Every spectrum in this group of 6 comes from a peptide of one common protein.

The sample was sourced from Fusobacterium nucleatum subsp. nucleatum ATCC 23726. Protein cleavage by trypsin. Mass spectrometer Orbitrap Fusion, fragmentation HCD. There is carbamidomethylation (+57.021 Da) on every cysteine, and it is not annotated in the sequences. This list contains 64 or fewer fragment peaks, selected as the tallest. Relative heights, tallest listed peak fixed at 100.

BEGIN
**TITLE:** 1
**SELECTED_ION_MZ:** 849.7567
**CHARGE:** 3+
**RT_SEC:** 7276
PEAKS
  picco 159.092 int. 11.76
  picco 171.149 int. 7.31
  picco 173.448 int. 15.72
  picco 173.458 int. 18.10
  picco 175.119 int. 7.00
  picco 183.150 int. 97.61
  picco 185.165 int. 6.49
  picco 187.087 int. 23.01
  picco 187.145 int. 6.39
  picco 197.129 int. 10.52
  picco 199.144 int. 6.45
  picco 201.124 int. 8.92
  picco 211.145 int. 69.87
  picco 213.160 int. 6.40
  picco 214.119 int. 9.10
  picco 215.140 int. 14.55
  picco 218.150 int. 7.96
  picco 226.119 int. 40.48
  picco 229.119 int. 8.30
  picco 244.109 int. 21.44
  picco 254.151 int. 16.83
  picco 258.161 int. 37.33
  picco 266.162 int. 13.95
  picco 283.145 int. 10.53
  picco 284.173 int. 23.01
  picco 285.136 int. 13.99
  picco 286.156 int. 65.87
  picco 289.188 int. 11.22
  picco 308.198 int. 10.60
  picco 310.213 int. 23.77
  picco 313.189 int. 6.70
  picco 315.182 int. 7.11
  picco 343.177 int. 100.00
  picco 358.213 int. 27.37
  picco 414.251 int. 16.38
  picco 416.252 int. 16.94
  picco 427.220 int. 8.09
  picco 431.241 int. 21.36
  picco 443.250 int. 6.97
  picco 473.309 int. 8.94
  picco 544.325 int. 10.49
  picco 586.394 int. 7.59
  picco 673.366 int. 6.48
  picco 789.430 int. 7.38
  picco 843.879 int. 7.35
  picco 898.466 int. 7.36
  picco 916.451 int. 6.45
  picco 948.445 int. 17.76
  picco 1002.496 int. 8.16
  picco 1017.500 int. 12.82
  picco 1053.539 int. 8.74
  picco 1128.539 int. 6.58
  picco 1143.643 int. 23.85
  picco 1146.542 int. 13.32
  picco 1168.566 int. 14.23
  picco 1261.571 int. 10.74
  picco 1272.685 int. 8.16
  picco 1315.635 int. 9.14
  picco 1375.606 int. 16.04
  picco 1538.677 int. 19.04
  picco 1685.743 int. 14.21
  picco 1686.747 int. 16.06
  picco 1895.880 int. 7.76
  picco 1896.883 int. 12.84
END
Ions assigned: {"imm W": 159.092, "GVP internal": 254.151, "a2": 258.161, "y2-H2O": 266.162, "y2": 284.173, "b2": 286.156, "PIP internal": 308.198, "VPI internal": 310.213, "a3": 315.182, "b3": 343.177, "PIF internal": 358.213, "y3": 431.241, "y4": 544.325, "y5": 673.366, "y7": 916.451, "y15^2": 948.445, "y8": 1017.500, "y9-H2O": 1128.539, "y9": 1146.542, "y10": 1261.571, "y11": 1375.606, "y12": 1538.677, "y13": 1685.743, "y13 isotope": 1686.747, "y15": 1895.880, "y15 isotope": 1896.883}
Putative IDs: {"VWGVPIPIFYNDETNEEIFHK": 0.99}

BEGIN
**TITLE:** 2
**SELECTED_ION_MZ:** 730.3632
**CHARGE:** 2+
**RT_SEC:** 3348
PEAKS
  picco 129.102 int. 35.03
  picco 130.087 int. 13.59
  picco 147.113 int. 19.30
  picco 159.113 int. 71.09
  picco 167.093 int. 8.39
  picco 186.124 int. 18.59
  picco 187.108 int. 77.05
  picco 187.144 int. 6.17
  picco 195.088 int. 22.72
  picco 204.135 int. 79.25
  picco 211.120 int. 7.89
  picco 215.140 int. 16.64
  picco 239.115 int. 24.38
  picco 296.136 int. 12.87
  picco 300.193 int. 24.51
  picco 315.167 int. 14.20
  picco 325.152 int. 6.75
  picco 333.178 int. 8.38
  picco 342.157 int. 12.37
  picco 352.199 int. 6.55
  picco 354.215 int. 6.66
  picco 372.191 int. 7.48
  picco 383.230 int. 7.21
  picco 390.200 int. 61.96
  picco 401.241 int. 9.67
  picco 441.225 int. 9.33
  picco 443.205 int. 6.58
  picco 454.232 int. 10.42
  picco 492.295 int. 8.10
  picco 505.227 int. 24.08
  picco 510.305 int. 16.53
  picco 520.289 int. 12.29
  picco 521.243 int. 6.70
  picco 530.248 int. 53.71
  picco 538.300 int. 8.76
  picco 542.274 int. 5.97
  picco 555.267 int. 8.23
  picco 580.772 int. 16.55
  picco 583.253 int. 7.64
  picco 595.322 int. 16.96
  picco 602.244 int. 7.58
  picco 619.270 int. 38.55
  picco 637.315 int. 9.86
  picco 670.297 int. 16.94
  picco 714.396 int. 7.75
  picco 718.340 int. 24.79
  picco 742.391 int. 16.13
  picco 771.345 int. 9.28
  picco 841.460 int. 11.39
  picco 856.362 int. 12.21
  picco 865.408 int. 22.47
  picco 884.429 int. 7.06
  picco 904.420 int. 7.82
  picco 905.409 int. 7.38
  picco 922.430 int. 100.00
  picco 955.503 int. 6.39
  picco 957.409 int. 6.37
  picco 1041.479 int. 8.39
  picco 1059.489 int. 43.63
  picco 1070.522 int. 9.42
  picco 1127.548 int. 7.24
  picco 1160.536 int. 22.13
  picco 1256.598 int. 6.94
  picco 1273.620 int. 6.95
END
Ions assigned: {"y1-H2O": 129.102, "y1-NH3": 130.087, "y1": 147.113, "a2": 159.113, "HG-CO internal": 167.093, "y2-H2O": 186.124, "b2": 187.108, "LT-CO internal": 187.144, "HG internal": 195.088, "y2": 204.135, "TH-CO internal": 211.120, "LT internal": 215.140, "TH internal": 239.115, "THG internal": 296.136, "b3": 300.193, "y3-H2O": 315.167, "y3": 333.178, "HGF internal": 342.157, "LTH internal": 352.199, "y4-H2O": 372.191, "b4-H2O": 383.230, "y4": 390.200, "b4": 401.241, "HGFV internal": 441.225, "THGF internal": 443.205, "y5": 505.227, "a5": 510.305, "b5-H2O": 520.289, "y10-H2O^2": 521.243, "y10^2": 530.248, "b5": 538.300, "y11^2": 580.772, "b6": 595.322, "y6-NH3": 602.244, "y6": 619.270, "y12^2": 637.315, "a7": 714.396, "y7": 718.340, "b7": 742.391, "b8": 841.460, "y8": 865.408, "y9-H2O": 904.420, "y9-NH3": 905.409, "y9": 922.430, "b9": 955.503, "y10-H2O": 1041.479, "y10": 1059.489, "b10": 1070.522, "b11": 1127.548, "y11": 1160.536, "b12": 1256.598, "y12": 1273.620}
Putative IDs: {"SVLTHGFVNDGEGK": 0.99}

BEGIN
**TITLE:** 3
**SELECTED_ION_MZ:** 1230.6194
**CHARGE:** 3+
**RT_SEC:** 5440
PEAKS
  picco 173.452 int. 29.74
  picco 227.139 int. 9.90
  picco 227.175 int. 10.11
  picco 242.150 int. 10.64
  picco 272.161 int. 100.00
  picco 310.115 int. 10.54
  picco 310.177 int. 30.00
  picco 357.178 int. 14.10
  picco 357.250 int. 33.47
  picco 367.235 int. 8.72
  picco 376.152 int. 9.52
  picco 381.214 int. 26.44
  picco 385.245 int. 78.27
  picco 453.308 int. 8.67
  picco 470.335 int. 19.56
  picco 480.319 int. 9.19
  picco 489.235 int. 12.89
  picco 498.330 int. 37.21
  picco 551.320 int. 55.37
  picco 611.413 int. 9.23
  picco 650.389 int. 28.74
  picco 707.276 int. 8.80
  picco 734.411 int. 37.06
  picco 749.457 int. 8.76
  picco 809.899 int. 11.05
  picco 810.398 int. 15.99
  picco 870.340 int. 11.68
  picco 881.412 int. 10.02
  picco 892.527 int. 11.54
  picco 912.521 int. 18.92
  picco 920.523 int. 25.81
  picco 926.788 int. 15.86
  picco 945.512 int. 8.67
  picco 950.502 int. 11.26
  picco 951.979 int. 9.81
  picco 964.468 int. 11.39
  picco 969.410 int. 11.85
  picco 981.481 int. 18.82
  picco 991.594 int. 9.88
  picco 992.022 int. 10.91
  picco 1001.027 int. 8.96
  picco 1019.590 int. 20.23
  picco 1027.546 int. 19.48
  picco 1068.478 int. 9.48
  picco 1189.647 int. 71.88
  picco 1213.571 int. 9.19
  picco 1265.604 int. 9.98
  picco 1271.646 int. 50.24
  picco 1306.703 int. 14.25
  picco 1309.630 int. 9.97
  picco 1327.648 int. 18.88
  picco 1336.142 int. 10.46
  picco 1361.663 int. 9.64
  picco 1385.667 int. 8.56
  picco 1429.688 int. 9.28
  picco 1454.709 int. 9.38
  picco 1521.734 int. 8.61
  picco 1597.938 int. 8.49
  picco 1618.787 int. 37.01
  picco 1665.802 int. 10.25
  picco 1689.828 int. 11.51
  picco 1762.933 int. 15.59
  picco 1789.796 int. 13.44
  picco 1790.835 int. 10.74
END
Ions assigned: {"LI internal": 227.175, "GLA internal": 242.150, "b3": 272.161, "GDH internal": 310.115, "y2": 310.177, "a4": 357.250, "b4-H2O": 367.235, "y3": 381.214, "b4": 385.245, "a5": 470.335, "b5-H2O": 480.319, "b5": 498.330, "y5": 551.320, "b6": 611.413, "y6": 650.389, "y7": 749.457, "y15^2": 809.899, "y15^2 isotope": 810.398, "a9": 892.527, "y8": 912.521, "b9": 920.523, "b20^2": 950.502, "y18^2": 964.468, "a10": 991.594, "b21-H2O^2": 992.022, "b21^2": 1001.027, "b10": 1019.590, "y9": 1027.546, "b13": 1306.703, "y12": 1327.648, "y27^2": 1336.142, "y28^2": 1385.667, "y14": 1521.734, "y15": 1618.787, "y16": 1689.828, "b19": 1762.933}
Putative IDs: {"TGLIILGDHVTADAGTGAVHTAPGHGQDDYVVGLAYK": 0.99}

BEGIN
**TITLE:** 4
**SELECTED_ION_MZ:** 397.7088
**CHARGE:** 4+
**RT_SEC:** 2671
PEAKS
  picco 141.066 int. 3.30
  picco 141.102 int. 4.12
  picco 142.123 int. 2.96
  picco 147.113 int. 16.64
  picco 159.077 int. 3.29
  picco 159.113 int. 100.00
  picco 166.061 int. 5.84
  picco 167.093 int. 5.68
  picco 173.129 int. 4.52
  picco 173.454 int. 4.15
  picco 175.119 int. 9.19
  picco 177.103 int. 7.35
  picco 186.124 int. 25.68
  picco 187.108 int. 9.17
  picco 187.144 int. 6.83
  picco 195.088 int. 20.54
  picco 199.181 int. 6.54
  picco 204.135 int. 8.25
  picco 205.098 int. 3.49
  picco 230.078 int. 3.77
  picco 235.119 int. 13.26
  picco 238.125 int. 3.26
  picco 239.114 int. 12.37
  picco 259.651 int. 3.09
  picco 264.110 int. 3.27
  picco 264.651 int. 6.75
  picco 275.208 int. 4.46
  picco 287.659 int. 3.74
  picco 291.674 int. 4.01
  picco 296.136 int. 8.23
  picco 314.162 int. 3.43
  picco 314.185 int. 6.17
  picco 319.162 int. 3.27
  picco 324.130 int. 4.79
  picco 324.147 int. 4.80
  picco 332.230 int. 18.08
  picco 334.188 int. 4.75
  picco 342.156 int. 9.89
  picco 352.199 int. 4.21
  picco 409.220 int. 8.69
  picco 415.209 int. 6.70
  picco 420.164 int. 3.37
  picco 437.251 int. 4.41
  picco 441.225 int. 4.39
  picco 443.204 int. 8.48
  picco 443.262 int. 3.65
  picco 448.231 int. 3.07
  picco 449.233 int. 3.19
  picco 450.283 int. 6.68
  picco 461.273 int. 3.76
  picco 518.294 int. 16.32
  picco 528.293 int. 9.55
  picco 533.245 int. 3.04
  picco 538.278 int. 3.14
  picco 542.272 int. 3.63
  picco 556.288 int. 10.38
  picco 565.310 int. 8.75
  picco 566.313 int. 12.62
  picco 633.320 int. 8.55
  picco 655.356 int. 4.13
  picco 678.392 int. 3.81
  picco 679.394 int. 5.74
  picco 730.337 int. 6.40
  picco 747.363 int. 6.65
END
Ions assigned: {"y1": 147.113, "a2": 159.113, "b2": 187.108, "y5^2": 259.651, "y2": 275.208, "THG internal": 296.136, "y3": 332.230, "LTH-H2O internal": 334.188, "HGF internal": 342.156, "LTH internal": 352.199, "LTHG internal": 409.220, "y8-NH3^2": 415.209, "HGFV internal": 441.225, "THGF internal": 443.204, "y4-H2O": 443.262, "y4": 461.273, "y5": 518.294, "y6": 633.320, "y7-NH3": 730.337, "y7": 747.363}
Putative IDs: {"SVLTHGFVNDGEGKK": 0.99}

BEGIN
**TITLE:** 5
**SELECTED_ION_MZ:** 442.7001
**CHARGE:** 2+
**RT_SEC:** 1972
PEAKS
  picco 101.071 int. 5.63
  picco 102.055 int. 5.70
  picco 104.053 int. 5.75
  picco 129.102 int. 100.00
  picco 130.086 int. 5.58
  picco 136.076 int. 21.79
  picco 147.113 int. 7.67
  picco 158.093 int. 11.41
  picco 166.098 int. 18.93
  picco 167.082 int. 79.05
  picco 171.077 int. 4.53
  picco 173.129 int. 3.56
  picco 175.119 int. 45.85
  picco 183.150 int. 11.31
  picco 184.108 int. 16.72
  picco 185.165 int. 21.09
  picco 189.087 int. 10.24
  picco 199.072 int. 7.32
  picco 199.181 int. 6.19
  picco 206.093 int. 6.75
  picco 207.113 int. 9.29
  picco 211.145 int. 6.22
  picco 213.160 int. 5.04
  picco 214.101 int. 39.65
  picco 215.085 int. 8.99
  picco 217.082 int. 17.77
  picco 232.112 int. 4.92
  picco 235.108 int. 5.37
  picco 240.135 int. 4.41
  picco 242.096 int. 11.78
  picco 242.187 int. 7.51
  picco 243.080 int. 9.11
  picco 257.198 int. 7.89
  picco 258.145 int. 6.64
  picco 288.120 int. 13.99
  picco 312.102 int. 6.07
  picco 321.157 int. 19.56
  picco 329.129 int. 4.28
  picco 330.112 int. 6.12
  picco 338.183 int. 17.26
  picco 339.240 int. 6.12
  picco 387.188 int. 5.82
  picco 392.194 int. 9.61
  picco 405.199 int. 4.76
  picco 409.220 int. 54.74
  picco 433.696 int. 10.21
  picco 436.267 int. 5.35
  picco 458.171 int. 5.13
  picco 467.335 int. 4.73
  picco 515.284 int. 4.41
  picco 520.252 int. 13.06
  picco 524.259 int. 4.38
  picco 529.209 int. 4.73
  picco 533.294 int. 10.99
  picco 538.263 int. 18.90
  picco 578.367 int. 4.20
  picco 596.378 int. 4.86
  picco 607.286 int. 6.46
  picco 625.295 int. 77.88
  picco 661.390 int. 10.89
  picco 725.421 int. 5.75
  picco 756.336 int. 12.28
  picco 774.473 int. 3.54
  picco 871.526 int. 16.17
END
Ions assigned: {"a1": 101.071, "imm E": 102.055, "imm M": 104.053, "imm Y": 136.076, "y1-NH3": 158.093, "y1": 175.119, "SE-CO internal": 189.087, "SE-H2O internal": 199.072, "AY-CO internal": 207.113, "SE internal": 217.082, "a2": 232.112, "AY internal": 235.108, "b2-H2O": 242.096, "b2-NH3": 243.080, "SEA internal": 288.120, "y2-NH3": 321.157, "b3-H2O": 329.129, "b3-NH3": 330.112, "y2": 338.183, "y3-NH3": 392.194, "y3": 409.220, "p-H2O^2": 433.696, "b4-H2O": 458.171, "y4-H2O": 520.252, "b5-H2O": 529.209, "y4": 538.263, "y5-H2O": 607.286, "y5": 625.295, "y6": 756.336}
Putative IDs: {"QMSEAYR": 0.99}
Probably mixed in: VLLKPIKKEEK (3+, m/z 442.29): y1 147.113, b2 213.160, y3 405.199, y4 533.294, y5 661.390, y6 774.473, y7 871.526

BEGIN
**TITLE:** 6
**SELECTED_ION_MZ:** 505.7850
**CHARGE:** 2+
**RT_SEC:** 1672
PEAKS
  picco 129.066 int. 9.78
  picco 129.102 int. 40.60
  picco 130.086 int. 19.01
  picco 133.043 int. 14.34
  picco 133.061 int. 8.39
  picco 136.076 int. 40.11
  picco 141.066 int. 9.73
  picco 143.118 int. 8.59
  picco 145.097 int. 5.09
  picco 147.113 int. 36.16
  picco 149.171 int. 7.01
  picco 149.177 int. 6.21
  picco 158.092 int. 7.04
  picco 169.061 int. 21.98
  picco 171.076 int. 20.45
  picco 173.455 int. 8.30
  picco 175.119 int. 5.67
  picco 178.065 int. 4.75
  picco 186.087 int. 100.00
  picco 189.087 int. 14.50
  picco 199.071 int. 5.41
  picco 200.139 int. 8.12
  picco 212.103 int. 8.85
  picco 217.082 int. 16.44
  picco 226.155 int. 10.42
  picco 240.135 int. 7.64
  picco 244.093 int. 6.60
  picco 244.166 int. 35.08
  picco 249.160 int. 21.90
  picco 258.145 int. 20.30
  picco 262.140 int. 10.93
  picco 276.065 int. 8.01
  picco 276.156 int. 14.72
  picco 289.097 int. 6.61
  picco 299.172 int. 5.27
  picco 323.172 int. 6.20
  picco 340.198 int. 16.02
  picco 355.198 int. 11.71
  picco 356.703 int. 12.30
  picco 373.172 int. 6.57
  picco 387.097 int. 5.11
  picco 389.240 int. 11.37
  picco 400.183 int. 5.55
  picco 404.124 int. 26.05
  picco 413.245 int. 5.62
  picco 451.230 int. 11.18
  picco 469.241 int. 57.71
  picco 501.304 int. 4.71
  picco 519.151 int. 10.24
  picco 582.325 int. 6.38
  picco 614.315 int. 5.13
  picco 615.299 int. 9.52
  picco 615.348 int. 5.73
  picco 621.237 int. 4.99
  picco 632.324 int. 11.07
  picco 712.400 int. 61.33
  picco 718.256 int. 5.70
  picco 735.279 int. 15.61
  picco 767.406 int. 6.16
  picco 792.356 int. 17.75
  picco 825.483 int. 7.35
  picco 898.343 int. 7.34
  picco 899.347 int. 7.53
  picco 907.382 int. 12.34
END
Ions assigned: {"y1-H2O": 129.102, "y1-NH3": 130.086, "y1": 147.113, "a2": 158.092, "b2-NH3": 169.061, "b2": 186.087, "y2-H2O": 226.155, "y2": 244.166, "b3": 299.172, "PNK internal": 340.198, "y3-H2O": 355.198, "y6^2": 356.703, "y7^2": 413.245, "PNKE internal": 469.241, "y4": 501.304, "y5": 615.348, "y6": 712.400, "b7": 767.406, "y7": 825.483}
Putative IDs: {"ANLPNKEPK": 0.99}
Probably mixed in: TDCQDIEK (2+, m/z 504.72): b2 217.082, y2 276.156, y3 389.240, y5 632.324, y6 792.356, y7 907.382

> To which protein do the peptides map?
Isoleucine--tRNA ligase (ileS, Q8RH47).

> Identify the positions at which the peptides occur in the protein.
ANLPNKEPK (21-29), TGLIILGDHVTADAGTGAVHTAPGHGQDDYVVGLAYK (312-348), VWGVPIPIFYNDETNEEIFHK (467-487), SVLTHGFVNDGEGK (592-605), SVLTHGFVNDGEGKK (592-606), QMSEAYR (651-657).

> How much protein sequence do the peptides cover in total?
The peptides include 89 of the 933 residues of the protein (10%).